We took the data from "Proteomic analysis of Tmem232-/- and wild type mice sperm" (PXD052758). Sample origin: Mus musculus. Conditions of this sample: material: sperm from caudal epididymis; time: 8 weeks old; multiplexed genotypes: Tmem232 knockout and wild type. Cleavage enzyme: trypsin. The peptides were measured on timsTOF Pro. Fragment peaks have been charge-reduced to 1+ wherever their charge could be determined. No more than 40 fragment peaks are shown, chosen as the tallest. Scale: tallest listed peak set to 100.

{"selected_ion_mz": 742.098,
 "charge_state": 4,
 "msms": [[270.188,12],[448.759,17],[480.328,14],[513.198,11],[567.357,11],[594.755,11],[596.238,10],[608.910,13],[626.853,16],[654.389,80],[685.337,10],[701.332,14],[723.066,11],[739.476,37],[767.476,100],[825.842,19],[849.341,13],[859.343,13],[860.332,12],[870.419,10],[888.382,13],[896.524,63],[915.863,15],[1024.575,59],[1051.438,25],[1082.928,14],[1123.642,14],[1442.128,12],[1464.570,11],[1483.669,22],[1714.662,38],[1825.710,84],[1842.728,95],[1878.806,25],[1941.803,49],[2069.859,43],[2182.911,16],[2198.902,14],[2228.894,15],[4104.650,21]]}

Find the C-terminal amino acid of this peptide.
Arginine, symbol R.

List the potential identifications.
{"IRPISSIEQVQSYM[Oxidation]EHYC[Carbamidomethyl]NNSTHR": "secure"}

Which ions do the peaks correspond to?
b7 767.476
y14 1842.728
y14-NH3 1825.710
b6 654.389
b8 896.524
b9 1024.575
y15 1941.803
y16 2069.859
y13 1714.662
a7 739.476
y8 1051.438
b8^2 448.759
b4 480.328
y17 2198.902
b10 1123.642
y7 888.382
y13-NH3^2 849.341
b2 270.188
y11 1464.570
y9^2 594.755
b5 567.357